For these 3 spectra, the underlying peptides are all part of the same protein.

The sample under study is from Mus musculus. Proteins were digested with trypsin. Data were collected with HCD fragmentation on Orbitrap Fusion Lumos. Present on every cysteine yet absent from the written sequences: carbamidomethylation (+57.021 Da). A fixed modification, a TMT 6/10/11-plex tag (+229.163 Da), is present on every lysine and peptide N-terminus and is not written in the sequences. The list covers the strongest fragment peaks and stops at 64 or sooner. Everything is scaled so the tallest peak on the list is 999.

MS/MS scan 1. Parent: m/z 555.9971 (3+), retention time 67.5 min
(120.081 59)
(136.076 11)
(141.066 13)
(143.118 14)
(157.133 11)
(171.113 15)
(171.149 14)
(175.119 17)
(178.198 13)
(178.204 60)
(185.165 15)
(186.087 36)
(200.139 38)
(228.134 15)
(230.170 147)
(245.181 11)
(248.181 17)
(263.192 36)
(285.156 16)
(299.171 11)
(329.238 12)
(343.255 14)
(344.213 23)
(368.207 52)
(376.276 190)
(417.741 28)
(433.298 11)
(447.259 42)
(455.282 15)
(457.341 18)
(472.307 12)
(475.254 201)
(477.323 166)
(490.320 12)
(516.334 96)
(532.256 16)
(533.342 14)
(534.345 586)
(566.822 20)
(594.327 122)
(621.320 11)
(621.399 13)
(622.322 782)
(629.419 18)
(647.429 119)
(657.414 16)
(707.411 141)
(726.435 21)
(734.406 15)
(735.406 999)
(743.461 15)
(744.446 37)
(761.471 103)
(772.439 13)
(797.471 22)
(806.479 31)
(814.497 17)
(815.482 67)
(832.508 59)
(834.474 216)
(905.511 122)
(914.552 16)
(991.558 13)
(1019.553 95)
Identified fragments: 120.08: imm F; 143.12: int. VA-CO; 171.11: int. VA; 186.09: int. AN; 200.14: int. NL-CO; 228.13: int. NL; 230.17: intact tag; 285.16: int. VAN; 299.17: int. ANL; 344.21: b2; 376.28: y1; 447.26: a3; 475.25: b3; 477.32: y2; 516.33: y3-H2O; 534.35: y3; 594.33: a4; 622.32: b4; 629.42: y4-H2O; 647.43: y4; 707.41: a5; 735.41: b5; 743.46: y5-H2O; 744.45: y5-NH3; 761.47: y5; 806.48: a6; 814.50: y6-H2O; 815.48: y6-NH3; 832.51: y6; 834.47: b6; 905.51: b7; 914.55: y7-NH3; 991.56: a8; 1019.55: b8
Shortlist:
#1 GGMFLVANLGTK	99%

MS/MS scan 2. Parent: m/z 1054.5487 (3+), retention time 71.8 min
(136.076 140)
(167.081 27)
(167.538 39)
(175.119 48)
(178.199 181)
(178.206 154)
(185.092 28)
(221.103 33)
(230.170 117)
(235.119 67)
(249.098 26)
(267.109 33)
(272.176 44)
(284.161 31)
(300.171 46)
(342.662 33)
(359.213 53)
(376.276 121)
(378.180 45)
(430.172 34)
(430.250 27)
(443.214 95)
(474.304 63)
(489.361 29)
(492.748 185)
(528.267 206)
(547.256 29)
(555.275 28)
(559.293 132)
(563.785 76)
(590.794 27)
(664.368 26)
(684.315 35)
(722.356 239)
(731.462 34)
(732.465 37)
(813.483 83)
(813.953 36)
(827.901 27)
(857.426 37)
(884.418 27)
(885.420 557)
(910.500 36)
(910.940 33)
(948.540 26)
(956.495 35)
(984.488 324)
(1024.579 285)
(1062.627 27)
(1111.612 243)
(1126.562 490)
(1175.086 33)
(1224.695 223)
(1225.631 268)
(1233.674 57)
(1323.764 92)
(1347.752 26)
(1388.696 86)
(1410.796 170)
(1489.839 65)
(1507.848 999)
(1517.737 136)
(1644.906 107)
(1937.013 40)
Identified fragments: 136.08: imm Y; 167.08: int. PS-H2O; 175.12: y1; 185.09: int. PS; 230.17: intact tag; 235.12: int. HP; 249.10: int. EH-H2O; 267.11: int. EH; 284.16: int. PSV; 359.21: b1; 430.17: int. YEH; 430.25: b2; 474.30: y4; 559.29: b3; 664.37: int. PNPLEL; 722.36: b4; 813.48: y7; 813.95: y15-H2O++; 827.90: b12++; 857.43: a5; 885.42: b5; 910.50: y8-NH3; 910.94: b14-H2O++; 956.50: a6; 984.49: b6; 1024.58: y9; 1111.61: y10; 1126.56: b8; 1175.09: b19++; 1224.70: y11; 1225.63: b9; 1323.76: y12; 1388.70: b10; 1410.80: y13; 1489.84: y14-H2O; 1507.85: y14; 1517.74: b11; 1644.91: y15; 1937.01: y17
Shortlist:
#1 EAEYYVAAVYEHPSVLSPNPLELVSR	99%

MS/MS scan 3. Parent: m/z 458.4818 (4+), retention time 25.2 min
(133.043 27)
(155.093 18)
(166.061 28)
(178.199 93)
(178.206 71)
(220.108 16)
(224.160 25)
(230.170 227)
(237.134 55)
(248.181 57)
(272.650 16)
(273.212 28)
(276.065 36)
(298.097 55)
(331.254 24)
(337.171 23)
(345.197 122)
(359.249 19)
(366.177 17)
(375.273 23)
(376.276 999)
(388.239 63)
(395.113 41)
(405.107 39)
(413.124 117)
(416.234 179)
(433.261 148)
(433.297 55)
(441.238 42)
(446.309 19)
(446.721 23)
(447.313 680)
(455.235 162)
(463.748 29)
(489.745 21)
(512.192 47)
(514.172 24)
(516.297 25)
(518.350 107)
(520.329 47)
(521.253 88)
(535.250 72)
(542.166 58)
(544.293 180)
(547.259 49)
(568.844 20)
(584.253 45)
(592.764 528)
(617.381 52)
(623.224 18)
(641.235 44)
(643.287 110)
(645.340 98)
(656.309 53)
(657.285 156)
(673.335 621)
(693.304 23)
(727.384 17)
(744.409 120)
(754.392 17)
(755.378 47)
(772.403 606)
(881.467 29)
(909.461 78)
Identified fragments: 133.04: imm C(cam); 224.16: y2++; 230.17: intact tag; 237.13: int. VH; 276.07: int. CD; 298.10: int. HC; 345.20: b1; 359.25: y1-NH3; 366.18: int. EVH; 376.28: y1; 388.24: a2; 405.11: int. CDE; 413.12: int. HCD; 416.23: b2; 446.72: b6-NH3++; 447.31: y2; 455.24: b6++; 512.19: int. VHCD; 516.30: a3; 518.35: y3; 521.25: y7-H2O++; 535.25: b7++; 542.17: int. HCDE; 544.29: b3; 584.25: b8-NH3++; 592.76: b8++; 645.34: a4; 656.31: b4-NH3; 657.29: b9++; 673.34: b4; 744.41: y5-H2O; 754.39: b5-H2O; 755.38: b5-NH3; 772.40: b5; 881.47: a6; 909.46: b6
Shortlist:
#1 DAQEVHCDEAAK	99%

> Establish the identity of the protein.
Biotinidase (Btd, Q8CIF4).

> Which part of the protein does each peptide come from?
EAEYYVAAVYEHPSVLSPNPLELVSR (31-56), GGMFLVANLGTK (142-153), DAQEVHCDEAAK (351-362).

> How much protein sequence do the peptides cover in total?
The sequence coverage is 50 of 520 residues, equal to 10%.